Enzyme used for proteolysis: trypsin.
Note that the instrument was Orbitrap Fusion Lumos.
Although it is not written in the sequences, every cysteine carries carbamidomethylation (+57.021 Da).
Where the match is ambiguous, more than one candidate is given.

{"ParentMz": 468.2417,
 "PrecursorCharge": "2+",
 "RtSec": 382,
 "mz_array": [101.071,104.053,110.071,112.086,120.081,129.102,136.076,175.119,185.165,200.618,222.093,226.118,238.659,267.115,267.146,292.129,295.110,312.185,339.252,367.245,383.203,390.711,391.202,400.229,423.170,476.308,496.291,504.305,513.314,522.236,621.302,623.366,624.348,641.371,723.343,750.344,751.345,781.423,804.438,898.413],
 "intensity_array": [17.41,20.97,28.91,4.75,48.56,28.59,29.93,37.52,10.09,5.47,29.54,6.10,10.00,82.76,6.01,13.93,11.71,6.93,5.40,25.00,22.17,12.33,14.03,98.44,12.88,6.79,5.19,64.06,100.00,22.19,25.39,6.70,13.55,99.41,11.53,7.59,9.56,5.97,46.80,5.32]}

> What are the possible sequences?
MYQIPQR [very strong]

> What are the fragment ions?
| m/z | ion |
|---|---|
| 101.071 | immonium Q |
| 104.053 | immonium M |
| 112.086 | immonium R-NH3 |
| 136.076 | immonium Y |
| 175.119 | y1 |
| 226.118 | internal PQ |
| 267.115 | a2 |
| 292.129 | internal YQ |
| 295.110 | b2 |
| 383.203 | y3-NH3 |
| 400.229 | y3 |
| 423.170 | b3 |
| 496.291 | y4-NH3 |
| 513.314 | y4 |
| 624.348 | y5-NH3 |
| 641.371 | y5 |
| 804.438 | y6 |

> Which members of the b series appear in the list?
b2 and b3.

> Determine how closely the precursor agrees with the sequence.
Calculated m/z: 468.2420; error: -0.7 ppm.